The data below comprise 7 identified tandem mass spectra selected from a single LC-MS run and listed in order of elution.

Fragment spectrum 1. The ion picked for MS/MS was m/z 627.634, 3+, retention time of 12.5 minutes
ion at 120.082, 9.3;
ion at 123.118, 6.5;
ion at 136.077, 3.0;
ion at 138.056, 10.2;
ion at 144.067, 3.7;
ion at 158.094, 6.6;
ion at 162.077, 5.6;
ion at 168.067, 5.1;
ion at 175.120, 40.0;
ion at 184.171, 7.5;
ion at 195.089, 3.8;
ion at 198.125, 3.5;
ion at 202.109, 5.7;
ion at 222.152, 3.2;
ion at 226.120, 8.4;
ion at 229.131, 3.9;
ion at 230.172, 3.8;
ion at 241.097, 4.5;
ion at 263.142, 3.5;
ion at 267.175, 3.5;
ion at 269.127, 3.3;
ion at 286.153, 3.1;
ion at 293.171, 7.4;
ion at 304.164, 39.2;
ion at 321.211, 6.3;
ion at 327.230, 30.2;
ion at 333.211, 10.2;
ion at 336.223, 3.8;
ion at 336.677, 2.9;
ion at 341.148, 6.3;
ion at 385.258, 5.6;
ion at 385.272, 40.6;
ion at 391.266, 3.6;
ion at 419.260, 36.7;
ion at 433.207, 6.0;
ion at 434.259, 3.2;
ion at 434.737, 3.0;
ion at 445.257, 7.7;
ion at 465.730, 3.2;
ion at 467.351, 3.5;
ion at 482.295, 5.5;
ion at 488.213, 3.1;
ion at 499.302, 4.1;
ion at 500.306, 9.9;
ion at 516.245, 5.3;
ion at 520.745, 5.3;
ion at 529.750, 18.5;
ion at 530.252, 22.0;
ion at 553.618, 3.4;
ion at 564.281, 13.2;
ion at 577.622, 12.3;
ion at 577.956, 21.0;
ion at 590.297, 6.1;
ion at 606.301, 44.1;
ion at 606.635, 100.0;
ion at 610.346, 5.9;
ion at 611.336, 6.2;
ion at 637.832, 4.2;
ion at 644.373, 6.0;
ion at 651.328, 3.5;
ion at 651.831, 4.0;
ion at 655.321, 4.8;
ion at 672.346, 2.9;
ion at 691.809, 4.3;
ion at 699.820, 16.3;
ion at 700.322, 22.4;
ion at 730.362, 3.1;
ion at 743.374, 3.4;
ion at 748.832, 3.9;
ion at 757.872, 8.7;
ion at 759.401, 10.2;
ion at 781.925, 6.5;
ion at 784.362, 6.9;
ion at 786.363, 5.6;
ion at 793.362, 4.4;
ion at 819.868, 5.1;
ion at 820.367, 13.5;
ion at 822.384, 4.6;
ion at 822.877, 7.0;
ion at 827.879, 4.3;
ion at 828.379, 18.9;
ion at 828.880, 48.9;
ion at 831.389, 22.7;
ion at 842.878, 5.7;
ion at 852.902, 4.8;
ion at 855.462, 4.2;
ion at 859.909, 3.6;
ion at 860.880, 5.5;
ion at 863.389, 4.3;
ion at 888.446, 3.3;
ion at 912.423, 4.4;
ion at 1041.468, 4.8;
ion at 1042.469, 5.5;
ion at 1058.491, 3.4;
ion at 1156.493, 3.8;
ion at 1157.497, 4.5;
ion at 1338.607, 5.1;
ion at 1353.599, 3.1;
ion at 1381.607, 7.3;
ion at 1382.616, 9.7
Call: [TMTpro]-NPQDEQERM[Oxidation]EER
Chance of being right: 99%
Close rivals: none in contention
Fragment ions:
606.301	prec-CH4SO(3+)
175.120	y1
304.164	y2
419.260	b1
759.401	b4
158.094	y1-NH3
433.207	y3
644.373	b3
516.245	y4-CH4SO
651.831	b8(2+) iso1
391.266	a1
651.328	b8(2+)
1058.491	y8-CH4SO
888.446	b5
488.213	y11(3+)
286.153	y2-H2O
672.346	y5-CH4SO

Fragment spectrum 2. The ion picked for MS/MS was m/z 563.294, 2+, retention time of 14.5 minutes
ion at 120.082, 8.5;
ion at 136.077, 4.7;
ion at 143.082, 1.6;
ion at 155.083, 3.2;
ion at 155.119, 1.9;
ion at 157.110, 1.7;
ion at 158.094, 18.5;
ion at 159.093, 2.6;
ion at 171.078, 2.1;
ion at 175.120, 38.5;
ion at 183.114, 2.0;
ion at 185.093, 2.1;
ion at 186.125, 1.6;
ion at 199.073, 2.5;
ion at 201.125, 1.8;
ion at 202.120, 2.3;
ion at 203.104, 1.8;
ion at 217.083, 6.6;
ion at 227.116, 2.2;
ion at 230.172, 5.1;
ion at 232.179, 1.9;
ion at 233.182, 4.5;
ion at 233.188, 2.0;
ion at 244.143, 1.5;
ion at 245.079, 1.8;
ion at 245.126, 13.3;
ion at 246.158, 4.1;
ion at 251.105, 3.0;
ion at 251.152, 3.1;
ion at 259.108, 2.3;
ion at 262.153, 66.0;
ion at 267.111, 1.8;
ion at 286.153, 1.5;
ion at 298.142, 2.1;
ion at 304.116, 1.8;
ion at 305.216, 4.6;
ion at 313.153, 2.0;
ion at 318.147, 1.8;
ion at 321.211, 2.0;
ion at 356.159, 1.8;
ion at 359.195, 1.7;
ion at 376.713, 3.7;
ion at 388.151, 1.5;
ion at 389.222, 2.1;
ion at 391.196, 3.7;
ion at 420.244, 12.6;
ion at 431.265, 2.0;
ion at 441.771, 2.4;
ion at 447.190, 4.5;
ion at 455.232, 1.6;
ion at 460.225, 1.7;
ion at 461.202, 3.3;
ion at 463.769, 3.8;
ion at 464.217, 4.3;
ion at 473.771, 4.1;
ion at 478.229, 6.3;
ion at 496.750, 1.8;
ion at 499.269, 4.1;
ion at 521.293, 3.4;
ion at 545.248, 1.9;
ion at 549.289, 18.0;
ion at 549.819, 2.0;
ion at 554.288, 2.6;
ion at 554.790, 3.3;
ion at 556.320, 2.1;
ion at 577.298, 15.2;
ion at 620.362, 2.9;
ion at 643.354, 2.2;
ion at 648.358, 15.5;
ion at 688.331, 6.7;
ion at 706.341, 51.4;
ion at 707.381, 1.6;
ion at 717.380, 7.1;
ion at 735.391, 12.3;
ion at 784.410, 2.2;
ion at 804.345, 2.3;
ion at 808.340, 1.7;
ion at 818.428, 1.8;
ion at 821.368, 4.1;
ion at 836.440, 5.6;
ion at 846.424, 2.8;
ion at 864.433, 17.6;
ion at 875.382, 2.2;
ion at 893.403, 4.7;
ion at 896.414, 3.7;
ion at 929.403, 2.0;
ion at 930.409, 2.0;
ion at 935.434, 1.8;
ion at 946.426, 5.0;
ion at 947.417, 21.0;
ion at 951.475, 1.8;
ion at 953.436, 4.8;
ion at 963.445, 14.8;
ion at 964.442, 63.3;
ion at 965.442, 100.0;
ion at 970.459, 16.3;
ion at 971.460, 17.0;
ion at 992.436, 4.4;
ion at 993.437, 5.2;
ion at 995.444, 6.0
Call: [TMTpro]-DEVSESR
Chance of being right: 99%
Close rivals: none in contention
Fragment ions:
262.153	y2
706.341	y6
175.120	y1
158.094	y1-NH3
549.289	b2
864.433	b5
648.358	b3
577.298	y5
245.126	y2-NH3
420.244	b1
735.391	b4
717.380	b4-H2O
688.331	y6-H2O
217.083	internal SE
478.229	y4
836.440	a5
305.216	intact tag
391.196	y3
521.293	a2
461.202	y4-NH3
554.790	prec-H2O(2+) iso1
620.362	a3
846.424	b5-H2O
554.288	prec-H2O(2+)
199.073	internal SE-H2O
304.116	internal SES
157.110	y1-H2O
244.143	y2-H2O

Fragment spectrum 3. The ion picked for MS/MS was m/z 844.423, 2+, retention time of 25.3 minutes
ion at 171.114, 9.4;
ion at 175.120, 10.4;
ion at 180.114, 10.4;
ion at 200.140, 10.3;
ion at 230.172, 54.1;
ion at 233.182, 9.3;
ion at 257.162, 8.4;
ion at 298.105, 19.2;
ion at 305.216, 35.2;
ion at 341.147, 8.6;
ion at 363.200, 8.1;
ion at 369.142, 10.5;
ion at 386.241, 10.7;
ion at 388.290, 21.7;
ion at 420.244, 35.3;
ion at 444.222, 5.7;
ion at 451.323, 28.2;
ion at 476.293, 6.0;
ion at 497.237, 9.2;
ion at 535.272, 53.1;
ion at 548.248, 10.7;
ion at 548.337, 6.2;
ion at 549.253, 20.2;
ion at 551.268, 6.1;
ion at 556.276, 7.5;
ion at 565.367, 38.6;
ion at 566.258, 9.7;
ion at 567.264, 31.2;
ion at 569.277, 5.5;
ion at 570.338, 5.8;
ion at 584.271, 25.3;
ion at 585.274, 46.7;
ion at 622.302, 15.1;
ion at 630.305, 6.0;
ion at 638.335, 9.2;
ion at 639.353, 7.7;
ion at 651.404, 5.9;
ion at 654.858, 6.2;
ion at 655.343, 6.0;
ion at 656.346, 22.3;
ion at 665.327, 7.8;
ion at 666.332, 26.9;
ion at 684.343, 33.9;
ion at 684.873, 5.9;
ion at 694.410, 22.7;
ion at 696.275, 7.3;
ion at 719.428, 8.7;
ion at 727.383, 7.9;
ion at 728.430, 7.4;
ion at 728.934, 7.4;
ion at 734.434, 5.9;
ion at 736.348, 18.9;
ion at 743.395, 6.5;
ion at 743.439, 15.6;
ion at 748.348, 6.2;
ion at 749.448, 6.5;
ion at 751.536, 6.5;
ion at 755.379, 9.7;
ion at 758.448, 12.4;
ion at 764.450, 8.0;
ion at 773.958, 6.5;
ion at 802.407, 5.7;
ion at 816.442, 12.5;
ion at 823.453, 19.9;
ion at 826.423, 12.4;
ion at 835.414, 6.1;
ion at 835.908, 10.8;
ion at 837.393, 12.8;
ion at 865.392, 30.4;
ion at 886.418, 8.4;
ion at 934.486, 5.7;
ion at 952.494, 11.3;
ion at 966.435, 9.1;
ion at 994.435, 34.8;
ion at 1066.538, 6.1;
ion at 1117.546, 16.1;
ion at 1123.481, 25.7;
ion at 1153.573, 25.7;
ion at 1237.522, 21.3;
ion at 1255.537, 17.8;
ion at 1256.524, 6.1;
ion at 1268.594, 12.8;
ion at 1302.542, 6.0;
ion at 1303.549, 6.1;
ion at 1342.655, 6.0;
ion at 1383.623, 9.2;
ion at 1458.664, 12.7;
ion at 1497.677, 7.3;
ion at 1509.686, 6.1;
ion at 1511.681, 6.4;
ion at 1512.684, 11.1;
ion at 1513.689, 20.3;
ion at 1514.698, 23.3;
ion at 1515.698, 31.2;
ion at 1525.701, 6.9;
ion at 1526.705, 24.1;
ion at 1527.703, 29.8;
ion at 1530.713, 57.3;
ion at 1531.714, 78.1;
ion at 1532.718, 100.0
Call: [TMTpro]-DDSNEEENK[TMTpro]
Chance of being right: 99%
Close rivals: none in contention
Fragment ions:
535.272	b2
565.367	y2
420.244	b1
305.216	intact tag
994.435	b6
865.392	b5
451.323	y1
1123.481	b7
1153.573	y7
694.410	y3
1237.522	b8
823.453	y4
736.348	b4
622.302	b3
837.393	a5
1268.594	y8
952.494	y5
835.908	prec-NH3(2+)
966.435	a6
548.337	y2-NH3
835.414	prec-H2O(2+)
1066.538	y6
934.486	y5-H2O

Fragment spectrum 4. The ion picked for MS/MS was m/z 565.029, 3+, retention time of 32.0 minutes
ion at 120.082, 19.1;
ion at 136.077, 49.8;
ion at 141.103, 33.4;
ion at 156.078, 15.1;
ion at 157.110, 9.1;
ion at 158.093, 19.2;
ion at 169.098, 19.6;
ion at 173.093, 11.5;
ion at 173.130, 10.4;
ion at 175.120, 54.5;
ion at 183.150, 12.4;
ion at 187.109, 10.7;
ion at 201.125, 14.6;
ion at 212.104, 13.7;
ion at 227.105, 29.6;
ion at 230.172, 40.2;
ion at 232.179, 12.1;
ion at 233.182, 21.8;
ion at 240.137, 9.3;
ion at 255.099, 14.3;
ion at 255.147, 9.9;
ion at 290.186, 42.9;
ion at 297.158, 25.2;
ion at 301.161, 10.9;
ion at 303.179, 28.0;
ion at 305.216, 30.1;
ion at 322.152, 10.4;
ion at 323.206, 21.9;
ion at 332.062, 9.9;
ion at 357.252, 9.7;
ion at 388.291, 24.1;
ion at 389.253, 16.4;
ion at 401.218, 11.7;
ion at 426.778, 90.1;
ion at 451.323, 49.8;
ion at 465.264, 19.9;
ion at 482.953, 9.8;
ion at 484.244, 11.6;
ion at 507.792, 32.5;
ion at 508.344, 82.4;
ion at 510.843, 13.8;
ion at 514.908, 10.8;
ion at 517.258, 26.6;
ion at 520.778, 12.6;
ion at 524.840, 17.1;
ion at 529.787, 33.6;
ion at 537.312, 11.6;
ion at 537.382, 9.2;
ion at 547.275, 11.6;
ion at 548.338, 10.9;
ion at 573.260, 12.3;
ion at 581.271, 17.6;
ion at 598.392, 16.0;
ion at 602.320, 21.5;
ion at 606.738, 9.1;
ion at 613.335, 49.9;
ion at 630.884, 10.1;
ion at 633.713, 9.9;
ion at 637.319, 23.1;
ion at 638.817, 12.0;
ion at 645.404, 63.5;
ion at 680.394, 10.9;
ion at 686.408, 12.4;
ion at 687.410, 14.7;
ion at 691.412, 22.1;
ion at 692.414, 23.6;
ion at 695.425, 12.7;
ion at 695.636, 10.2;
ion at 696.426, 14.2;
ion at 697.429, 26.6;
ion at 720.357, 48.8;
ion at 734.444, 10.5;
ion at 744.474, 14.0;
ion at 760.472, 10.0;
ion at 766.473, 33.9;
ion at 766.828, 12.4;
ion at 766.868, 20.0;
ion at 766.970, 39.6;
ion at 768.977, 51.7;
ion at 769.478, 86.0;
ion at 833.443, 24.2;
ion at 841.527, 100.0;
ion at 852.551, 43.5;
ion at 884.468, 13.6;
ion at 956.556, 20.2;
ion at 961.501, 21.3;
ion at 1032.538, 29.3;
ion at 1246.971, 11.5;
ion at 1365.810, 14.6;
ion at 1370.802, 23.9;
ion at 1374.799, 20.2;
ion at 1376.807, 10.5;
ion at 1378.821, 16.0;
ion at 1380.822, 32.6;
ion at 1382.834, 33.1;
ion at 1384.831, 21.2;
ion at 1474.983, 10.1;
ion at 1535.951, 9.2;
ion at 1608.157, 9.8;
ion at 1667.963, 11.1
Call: [TMTpro]-K[TMTpro]DPVHGK[TMTpro]
Chance of being right: 99%
Close rivals: none in contention
Fragment ions:
841.527	y5
426.778	b2(2+)
508.344	y2
645.404	y3
451.323	y1
852.551	b2
305.216	intact tag
323.206	y3(2+)
956.556	y6
524.840	b4(2+)
744.474	y4

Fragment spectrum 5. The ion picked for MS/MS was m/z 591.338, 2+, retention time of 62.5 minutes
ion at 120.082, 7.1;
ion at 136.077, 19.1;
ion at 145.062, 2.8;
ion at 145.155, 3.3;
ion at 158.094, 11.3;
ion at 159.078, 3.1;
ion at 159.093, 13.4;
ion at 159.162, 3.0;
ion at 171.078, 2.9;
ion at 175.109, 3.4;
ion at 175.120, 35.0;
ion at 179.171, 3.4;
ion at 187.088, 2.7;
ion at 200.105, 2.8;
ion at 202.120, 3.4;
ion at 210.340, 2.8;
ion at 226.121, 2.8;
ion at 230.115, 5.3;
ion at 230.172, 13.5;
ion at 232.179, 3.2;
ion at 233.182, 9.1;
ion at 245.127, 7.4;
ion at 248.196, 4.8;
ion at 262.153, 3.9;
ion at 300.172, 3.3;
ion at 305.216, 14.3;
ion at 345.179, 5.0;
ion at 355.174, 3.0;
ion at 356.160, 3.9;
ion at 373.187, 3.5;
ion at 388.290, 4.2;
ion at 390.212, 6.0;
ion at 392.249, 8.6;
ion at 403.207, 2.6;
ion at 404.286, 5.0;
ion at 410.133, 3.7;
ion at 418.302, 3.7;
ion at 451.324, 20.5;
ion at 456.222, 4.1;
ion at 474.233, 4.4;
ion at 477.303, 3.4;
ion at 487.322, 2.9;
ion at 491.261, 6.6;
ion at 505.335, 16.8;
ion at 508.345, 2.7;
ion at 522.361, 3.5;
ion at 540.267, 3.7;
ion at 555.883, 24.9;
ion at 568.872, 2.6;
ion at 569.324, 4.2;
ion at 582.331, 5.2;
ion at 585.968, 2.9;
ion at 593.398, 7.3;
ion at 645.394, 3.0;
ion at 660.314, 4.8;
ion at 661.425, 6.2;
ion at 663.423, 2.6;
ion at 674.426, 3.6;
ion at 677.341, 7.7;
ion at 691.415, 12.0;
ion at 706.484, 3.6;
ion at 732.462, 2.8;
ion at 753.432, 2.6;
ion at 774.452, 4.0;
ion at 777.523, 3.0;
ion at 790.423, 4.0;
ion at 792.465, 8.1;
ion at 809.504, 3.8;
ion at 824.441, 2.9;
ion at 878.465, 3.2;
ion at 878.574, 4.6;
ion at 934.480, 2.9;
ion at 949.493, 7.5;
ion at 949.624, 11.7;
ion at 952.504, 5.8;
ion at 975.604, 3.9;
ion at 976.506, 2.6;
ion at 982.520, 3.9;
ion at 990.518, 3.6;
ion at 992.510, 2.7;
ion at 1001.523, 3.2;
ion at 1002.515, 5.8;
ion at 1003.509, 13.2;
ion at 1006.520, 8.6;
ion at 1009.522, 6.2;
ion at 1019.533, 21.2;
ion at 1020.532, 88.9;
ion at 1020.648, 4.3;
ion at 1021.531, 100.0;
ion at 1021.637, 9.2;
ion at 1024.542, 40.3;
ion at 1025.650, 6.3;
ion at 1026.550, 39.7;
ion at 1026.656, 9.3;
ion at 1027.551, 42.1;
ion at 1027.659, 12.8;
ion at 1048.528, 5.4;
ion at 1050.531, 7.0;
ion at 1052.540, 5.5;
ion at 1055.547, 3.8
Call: [TMTpro]-SLWTQSR
Chance of being right: 99%
Close rivals: none in contention
Fragment ions:
175.120	y1
505.335	b2
305.216	intact tag
159.093	imm. W
691.415	b3
158.094	y1-NH3
392.249	b1
792.465	b4
677.341	y5
245.127	y2-NH3
491.261	y4
390.212	y3
582.331	prec-H2O(2+)
660.314	y5-NH3
474.233	y4-NH3
774.452	b4-H2O
790.423	y6
262.153	y2
373.187	y3-NH3
487.322	b2-H2O
663.423	a3

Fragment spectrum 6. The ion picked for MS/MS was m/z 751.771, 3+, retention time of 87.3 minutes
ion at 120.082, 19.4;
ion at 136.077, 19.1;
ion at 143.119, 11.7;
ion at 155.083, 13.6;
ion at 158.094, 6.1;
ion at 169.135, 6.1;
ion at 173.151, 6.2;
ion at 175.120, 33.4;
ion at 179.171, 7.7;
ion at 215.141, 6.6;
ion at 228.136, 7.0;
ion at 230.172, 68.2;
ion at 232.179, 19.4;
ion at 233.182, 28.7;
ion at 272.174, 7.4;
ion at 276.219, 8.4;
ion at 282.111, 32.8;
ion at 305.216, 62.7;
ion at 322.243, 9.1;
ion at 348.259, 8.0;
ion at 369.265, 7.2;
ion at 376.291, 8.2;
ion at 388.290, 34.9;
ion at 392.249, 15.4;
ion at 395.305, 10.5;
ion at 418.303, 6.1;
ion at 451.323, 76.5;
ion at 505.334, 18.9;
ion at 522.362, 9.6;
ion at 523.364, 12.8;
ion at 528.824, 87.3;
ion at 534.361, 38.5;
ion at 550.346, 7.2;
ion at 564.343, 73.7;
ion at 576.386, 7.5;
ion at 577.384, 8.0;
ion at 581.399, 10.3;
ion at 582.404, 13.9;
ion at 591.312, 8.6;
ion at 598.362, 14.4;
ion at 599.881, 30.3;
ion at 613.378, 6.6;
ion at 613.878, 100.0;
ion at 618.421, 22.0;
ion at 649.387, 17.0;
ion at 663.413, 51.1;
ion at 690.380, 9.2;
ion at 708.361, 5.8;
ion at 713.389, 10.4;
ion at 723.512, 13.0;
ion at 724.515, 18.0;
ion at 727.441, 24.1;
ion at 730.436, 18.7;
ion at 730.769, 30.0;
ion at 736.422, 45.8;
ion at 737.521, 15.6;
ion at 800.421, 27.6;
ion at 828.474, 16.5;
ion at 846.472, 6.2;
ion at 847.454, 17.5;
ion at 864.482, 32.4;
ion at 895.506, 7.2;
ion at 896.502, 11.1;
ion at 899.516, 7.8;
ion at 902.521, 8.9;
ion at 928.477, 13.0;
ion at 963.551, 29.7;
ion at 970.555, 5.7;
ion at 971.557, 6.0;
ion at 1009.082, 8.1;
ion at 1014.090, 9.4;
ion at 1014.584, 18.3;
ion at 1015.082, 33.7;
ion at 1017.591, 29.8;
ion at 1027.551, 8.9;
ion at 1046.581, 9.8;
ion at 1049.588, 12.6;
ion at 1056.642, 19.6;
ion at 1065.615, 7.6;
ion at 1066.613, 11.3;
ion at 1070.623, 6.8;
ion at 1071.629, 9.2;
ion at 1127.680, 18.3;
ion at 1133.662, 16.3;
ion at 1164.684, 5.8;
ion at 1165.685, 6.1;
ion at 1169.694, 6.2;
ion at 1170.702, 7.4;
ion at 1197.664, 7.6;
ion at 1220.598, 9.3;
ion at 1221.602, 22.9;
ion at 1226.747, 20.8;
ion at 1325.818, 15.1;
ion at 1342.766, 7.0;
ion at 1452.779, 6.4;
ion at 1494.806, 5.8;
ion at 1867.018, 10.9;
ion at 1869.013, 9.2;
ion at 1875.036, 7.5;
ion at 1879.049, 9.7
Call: [TMTpro]-K[TMTpro]FGDAVVQSDM[Oxidation]K[TMTpro]
Chance of being right: 99%
Close rivals: none in contention
Fragment ions:
613.878	b6(2+)
528.824	b4(2+)
451.323	y1
564.343	b5(2+)
305.216	intact tag
663.413	b7(2+)
736.422	y4-CH4SO
534.361	y2-CH4SO
864.482	y5-CH4SO
730.769	prec-CH4SO(3+) iso1
963.551	y6-CH4SO
800.421	y4
727.441	b8(2+)
1226.747	b6
1056.642	b4
120.082	imm. F
730.436	prec-CH4SO(3+)
1127.680	b5
649.387	y3-CH4SO
828.474	b10(2+)
1133.662	y8-CH4SO
737.521	b1
1325.818	b7
598.362	y2
928.477	y5
713.389	y3
1027.551	y6
1197.664	y8
369.265	b1(2+)
1452.779	y11-CH4SO

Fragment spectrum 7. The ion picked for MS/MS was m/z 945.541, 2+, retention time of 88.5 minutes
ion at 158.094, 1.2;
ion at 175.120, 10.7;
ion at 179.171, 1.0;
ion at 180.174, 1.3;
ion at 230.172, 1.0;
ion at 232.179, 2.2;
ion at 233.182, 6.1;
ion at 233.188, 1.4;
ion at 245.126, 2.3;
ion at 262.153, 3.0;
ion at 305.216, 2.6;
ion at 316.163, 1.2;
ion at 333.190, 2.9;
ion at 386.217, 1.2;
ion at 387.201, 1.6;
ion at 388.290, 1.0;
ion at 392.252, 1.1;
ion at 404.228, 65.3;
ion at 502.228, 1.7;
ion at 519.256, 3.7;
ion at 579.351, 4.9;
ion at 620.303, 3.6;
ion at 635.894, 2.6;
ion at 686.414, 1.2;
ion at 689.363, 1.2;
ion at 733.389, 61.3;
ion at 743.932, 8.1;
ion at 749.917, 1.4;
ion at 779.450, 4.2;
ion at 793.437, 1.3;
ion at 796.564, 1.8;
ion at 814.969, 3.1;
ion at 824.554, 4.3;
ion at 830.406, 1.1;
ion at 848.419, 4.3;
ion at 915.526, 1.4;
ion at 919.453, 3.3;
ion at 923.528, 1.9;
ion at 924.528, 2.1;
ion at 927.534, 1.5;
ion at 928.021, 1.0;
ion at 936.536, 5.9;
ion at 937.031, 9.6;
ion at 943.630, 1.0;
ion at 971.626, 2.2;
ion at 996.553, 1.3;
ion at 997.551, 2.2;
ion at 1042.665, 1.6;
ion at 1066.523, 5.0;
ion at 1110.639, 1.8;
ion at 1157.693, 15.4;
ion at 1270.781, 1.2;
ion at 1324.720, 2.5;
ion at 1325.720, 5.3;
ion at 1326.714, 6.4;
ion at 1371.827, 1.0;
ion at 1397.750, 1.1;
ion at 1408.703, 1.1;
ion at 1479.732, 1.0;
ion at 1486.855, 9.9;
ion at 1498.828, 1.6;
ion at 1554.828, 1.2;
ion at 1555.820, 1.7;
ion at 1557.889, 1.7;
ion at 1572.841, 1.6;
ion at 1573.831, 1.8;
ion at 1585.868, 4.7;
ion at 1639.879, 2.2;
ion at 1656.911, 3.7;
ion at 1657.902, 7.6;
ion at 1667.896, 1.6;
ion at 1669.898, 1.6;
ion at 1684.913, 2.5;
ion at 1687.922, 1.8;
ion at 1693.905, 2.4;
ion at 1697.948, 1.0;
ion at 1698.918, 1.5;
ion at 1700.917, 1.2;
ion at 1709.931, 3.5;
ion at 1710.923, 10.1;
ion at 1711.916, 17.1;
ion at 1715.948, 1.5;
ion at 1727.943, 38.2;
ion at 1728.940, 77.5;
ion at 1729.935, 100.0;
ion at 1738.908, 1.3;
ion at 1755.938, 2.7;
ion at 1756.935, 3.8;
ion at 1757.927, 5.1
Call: [TMTpro]-SK[TMTpro]FADLTDAASR
Chance of being right: 99%
Close rivals: none in contention
Fragment ions:
404.228	y4
733.389	y7
1157.693	b5
175.120	y1
1486.855	b8
937.031	prec-NH3(2+)
743.932	b8(2+)
936.536	prec-H2O(2+)
1066.523	y10
848.419	y8
824.554	b2
779.450	b9(2+)
519.256	y5
620.303	y6
919.453	y9
814.969	b10(2+)
262.153	y2
333.190	y3
635.894	b6(2+)
305.216	intact tag
245.126	y2-NH3
971.626	b3
796.564	a2
1557.889	b9
502.228	y5-NH3
1498.828	y11
1042.665	b4
387.201	y4-NH3
1698.918	b11-NH3
1715.948	b11
749.917	y11(2+)
386.217	y4-H2O
158.094	y1-NH3
1270.781	b6
686.414	b7(2+)
316.163	y3-NH3
830.406	y8-H2O
392.252	b1
1371.827	b7
943.630	a3
1697.948	b11-H2O

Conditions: Organism: Mus musculus. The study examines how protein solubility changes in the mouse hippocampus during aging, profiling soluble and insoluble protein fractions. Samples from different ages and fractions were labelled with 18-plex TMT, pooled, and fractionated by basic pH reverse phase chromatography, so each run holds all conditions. Recorded for this sample: run type: fraction series; material: hippocampus; fraction: 8. Proteins were proteolysed with trypsin. Instrument: Orbitrap Exploris 480 (fragmentation by HCD).